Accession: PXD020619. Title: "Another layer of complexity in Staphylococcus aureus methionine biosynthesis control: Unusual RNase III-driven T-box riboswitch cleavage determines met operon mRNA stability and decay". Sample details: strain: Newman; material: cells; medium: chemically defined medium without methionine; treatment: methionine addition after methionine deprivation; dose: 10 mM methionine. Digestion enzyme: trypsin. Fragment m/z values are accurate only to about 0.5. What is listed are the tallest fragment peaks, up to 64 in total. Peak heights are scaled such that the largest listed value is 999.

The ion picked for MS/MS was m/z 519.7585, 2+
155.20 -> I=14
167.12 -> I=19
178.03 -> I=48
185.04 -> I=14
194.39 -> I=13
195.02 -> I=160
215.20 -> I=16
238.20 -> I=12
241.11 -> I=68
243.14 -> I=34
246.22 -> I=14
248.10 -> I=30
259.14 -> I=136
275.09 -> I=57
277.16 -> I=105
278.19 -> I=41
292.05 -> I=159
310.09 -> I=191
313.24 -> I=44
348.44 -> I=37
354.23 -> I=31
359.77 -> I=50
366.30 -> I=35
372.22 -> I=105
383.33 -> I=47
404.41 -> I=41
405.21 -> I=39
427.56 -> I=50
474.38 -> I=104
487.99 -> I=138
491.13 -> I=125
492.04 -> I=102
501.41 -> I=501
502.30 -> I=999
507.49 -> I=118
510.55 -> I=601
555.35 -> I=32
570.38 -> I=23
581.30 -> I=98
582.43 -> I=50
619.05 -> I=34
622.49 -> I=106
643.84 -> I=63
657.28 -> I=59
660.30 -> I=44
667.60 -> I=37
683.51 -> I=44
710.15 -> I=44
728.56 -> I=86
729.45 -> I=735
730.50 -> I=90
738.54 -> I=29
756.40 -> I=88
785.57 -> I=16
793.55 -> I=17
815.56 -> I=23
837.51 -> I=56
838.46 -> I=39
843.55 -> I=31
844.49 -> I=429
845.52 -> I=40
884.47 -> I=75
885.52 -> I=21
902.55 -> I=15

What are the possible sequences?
{"GHDPSYVQK[+8.0142]": "99%"}

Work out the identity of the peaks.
{"155.20": "y1+", "167.12": "a2+", "195.02": "b2+", "292.05": "b3-H2O+", "310.09": "b3+", "510.55": "p-H2O++", "657.28": "b6+", "729.45": "y6+", "730.50": "y6+ iso1", "756.40": "b7+", "844.49": "y7+", "845.52": "y7+ iso1", "884.47": "b8+", "885.52": "b8+ iso1"}